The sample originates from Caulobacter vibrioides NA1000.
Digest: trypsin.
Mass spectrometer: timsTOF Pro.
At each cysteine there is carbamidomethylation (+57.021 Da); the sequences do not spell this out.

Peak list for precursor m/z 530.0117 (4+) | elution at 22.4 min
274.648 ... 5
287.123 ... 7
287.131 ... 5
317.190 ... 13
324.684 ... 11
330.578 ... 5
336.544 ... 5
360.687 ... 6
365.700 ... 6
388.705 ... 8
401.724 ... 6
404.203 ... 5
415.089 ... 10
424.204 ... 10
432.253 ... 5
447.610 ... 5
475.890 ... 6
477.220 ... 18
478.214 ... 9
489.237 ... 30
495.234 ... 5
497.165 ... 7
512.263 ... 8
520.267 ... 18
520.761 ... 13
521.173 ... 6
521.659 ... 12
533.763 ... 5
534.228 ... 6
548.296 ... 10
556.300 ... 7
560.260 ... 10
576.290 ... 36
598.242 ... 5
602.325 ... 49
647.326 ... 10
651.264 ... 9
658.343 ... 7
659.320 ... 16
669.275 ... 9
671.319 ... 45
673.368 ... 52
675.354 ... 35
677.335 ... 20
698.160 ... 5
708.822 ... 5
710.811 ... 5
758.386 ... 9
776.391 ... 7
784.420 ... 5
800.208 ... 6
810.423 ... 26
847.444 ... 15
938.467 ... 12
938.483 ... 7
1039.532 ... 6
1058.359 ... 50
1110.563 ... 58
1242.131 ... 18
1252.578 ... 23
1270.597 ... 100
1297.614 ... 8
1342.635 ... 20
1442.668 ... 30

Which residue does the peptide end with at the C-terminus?
Arginine (R).

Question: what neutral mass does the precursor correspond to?
2116.018 Da, the result of (m/z minus 1.00728) times 4.

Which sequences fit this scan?
GPNHAVVTACATGAHAIGDAAR
Est. probability: 99%

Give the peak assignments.
ion	m/z
y3	317.190
b8 2+	388.705
y13 3+	424.204
b5	477.220
y5	489.237
b10-H2O 2+	495.234
y11 2+	520.267
a6	548.296
b6	576.290
y6	602.325
b7-NH3	658.343
y14 2+	671.319
y7	673.368
b7	675.354
b8-H2O	758.386
b8	776.391
y8	810.423
b9	847.444
y10	938.483
y11	1039.532
y12	1110.563
y13-H2O	1252.578
y13	1270.597
y15	1442.668

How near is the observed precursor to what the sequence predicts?
The error is -2.6 ppm, given a calculated m/z of 530.0131.

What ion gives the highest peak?
At m/z 1270.597: y13, corresponding to the last 13 residues (CATGAHAIGDAAR), charge 1+.

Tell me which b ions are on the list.
b5, b6, b7, b8 and b9.